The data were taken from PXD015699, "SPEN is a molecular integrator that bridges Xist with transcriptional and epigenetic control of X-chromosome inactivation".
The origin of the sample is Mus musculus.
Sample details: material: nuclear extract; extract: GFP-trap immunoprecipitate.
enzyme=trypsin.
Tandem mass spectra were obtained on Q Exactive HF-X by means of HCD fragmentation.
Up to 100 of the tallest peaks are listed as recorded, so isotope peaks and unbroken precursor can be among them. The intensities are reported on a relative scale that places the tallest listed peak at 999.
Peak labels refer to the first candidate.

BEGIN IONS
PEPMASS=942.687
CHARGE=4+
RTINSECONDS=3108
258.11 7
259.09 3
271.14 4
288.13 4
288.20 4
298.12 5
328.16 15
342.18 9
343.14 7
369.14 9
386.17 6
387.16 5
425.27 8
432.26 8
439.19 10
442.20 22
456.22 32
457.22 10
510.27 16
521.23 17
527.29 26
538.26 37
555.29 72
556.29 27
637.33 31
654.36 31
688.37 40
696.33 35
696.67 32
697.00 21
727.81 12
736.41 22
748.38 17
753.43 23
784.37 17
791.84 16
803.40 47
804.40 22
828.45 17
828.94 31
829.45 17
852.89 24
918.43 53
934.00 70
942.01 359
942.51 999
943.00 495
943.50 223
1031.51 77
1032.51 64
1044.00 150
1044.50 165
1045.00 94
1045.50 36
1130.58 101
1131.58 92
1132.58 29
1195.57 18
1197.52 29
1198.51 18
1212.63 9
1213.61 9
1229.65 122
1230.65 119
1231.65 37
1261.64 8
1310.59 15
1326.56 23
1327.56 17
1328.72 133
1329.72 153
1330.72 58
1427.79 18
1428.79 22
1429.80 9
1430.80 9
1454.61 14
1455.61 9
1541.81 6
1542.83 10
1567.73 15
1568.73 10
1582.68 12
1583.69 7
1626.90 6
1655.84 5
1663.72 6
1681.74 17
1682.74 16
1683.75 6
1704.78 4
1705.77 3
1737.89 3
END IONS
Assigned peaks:
a2	288.13
y2	288.20
b2-H2O	298.12
internal EQQ	386.17
y3	425.27
y18 3+	696.33
y18 3+ M+1	696.67
y18 3+ M+2	697.00
b12 2+	727.81
y6	748.38
y14 2+	784.37
b13 2+	791.84
y15 2+	852.89
y18 2+	1044.00
y18 2+ M+1	1044.50
y18 2+ M+2	1045.00
y18 2+ M+3	1045.50
y10	1195.57
b10	1197.52
b10 M+1	1198.51
y11	1310.59
b11	1326.56
b11 M+1	1327.56
b12	1454.61
b12 M+1	1455.61
y14	1567.73
y14 M+1	1568.73
b13	1582.68
b13 M+1	1583.69
b14-H2O	1663.72
b14	1681.74
b14 M+1	1682.74
b14 M+2	1683.75
y15	1704.78
y15 M+1	1705.77
First choice: EWAEHSSQLEEQQVPVWHSAVDTNMTGHEHIR
Est. probability: 90%
Modifications: none; Calculated monoisotopic mass: 3766.7183 Da; Explained intensity: 18%; From protein: Scaffold attachment factor B2 (Safb2, Q80YR5); Position in protein: 887-918; Taxon: Mus musculus; Residues whose order the peaks leave open: E1-E10, P15-W17, S19-V21, T23-T26, G27-E29, I31-R32